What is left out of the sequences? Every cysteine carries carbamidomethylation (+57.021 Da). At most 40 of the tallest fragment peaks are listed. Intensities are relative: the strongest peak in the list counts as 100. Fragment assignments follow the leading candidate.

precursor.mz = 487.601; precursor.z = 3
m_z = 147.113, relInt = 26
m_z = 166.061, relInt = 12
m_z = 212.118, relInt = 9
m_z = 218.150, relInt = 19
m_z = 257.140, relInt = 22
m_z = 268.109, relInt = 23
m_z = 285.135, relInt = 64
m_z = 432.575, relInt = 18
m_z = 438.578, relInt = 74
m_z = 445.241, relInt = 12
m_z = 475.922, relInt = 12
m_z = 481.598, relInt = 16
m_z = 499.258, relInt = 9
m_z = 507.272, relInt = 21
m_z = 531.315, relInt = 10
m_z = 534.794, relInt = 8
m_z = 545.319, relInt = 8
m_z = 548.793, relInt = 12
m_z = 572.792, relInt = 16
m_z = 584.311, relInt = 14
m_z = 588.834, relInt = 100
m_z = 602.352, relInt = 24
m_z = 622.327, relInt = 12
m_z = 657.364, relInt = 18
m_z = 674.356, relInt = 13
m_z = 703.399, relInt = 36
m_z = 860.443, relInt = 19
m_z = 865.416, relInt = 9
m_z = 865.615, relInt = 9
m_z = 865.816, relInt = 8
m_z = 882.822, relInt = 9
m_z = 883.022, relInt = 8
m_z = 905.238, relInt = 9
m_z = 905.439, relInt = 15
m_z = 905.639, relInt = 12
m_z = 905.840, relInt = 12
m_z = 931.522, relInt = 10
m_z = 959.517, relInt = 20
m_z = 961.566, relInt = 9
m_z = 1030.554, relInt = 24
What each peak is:
- y1, 147.11
- y2, 218.15
- a2, 257.14
- b2, 285.14
- y11³⁺, 438.58
- prec-H2O³⁺, 481.60
- b8²⁺, 507.27
- y9²⁺, 545.32
- b9²⁺, 572.79
- y10²⁺, 588.83
- b10²⁺, 622.33
- y11²⁺, 657.36
- y8, 961.57
Rank 1: FHSQLMRLMVAK
Match confidence: 0.99
Formula: C65H109N19O15S2; Bond coverage: 8 of 11; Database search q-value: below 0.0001; Order not shown by the fragments: L5-L8

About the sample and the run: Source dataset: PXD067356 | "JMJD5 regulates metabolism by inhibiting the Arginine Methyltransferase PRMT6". The study covers Homo sapiens and Mus musculus. Sample conditions: genotype: JMJD5 wild type. The protein sample was treated with trypsin for digestion. Instrument: Orbitrap Fusion Lumos (fragmentation by HCD).